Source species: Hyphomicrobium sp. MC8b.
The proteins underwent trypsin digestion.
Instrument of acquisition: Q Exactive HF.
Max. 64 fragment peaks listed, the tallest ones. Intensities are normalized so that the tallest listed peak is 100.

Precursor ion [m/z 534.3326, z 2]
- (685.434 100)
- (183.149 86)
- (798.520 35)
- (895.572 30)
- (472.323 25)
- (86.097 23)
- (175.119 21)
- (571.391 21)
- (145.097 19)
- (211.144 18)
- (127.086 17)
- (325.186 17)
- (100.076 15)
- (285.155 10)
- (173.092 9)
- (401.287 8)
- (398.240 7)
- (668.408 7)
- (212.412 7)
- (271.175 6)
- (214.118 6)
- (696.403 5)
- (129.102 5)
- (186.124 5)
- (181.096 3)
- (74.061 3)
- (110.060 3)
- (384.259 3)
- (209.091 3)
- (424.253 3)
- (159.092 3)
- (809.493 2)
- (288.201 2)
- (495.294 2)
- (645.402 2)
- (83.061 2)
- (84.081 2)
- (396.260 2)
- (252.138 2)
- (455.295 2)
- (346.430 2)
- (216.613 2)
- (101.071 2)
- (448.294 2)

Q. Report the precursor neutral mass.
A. 1066.651 Da, which is the difference m/z − 1.00728 multiplied by 2.

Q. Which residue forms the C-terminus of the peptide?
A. R, that is, arginine.

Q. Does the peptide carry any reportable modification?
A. No.

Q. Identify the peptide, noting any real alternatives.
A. ATPINVALIR (confident)

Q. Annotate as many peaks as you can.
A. 74.061 -> T immonium | 86.097 -> L/I immonium | 145.097 -> a2 | 173.092 -> b2 | 175.119 -> y1 | 183.149 -> int PI-CO | 186.124 -> int NV-CO | 211.144 -> int PI | 214.118 -> int NV | 271.175 -> y2-NH3 | 285.155 -> int NVA | 288.201 -> y2 | 325.186 -> int PIN | 384.259 -> y3-NH3 | 398.240 -> int INVA | 401.287 -> y3 | 424.253 -> int PINV | 448.294 -> y8^2 | 455.295 -> y4-NH3 | 472.323 -> y4 | 495.294 -> int PINVA | 571.391 -> y5 | 668.408 -> y6-NH3 | 685.434 -> y6 | 798.520 -> y7 | 895.572 -> y8

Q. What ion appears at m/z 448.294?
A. m/z 448.294 is due to y8^2, that is, the last 8 residues (PINVALIR), charge 2+.

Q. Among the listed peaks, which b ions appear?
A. b2.

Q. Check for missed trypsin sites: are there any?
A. There are none.

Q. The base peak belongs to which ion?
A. That peak, m/z 685.434, is y6: the last 6 residues (NVALIR), charge 1+.